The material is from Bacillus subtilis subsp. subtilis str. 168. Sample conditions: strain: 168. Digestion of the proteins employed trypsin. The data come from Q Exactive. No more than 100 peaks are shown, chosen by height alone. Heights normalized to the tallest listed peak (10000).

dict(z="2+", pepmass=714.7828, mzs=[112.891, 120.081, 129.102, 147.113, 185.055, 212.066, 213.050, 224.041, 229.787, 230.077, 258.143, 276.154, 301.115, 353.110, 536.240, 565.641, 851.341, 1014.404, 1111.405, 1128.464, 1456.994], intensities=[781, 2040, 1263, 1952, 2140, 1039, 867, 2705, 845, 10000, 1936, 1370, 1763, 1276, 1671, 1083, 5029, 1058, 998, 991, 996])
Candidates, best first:
- DNANYGEEMEEK 99%
Modified residues: none; Monoisotopic mass: 1427.5511 Da; Precursor mass error: -0.0 ppm; Intensity explained: 72%; Bonds covered: 7 of 11; Protein: UPF0738 protein YjbL (yjbL, O31610); Residues: 105-116
What each peak is: 147.113 (y1), 276.154 (y2), 536.240 (y4), 851.341 (y7), 1014.404 (y8), 1128.464 (y9), 230.077 (b2), 301.115 (b3), 129.102 (y1-H2O), 258.143 (y2-H2O), 1111.405 (y9-NH3), 212.066 (b2-H2O), 213.050 (b2-NH3)